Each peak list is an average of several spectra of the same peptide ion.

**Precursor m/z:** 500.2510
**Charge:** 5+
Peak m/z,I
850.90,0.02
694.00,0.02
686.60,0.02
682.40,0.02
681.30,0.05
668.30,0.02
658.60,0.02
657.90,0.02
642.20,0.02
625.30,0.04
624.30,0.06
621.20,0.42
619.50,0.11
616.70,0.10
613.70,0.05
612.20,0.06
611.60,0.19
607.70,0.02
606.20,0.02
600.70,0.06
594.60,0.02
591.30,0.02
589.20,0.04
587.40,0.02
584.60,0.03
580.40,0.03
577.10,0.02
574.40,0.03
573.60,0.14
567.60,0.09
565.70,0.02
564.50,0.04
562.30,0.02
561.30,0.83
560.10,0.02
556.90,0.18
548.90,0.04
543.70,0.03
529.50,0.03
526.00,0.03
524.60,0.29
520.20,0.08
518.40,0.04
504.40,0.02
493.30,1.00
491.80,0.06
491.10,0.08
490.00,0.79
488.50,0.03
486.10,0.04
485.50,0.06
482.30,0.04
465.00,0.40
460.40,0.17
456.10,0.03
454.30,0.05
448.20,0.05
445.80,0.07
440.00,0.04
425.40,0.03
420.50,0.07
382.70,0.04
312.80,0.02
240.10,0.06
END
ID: QQFTHPDGDHLTLLNVYHAYK (prob. 0.99)
Modified residues: none
Molecular formula: C114H165N31O33
Calculated mass: 2496.2186 Da
Intensity explained: 22%
Backbone bonds with an ion: 5 of 20
From protein: Probable pre-mRNA-splicing factor ATP-dependent RNA helicase prp43 (prp43, O42945)
Location: 552-572
Taxon: Schizosaccharomyces pombe
Stretches of unproven order: Q1-H5, P6-L11, L13-V16, H18-K21
Identified fragments: 518.40 y4, 681.30 y5 +Y, 561.30 y9^2, 611.60 y10^2 +T, 619.50 y16^3, 624.30 b5-18, 573.60 b15^3 or b10-18^2, 682.40 y5+i

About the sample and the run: The specimen is from Schizosaccharomyces pombe. These are CID spectra. MS2 resolution: low (0.5 m/z tolerance).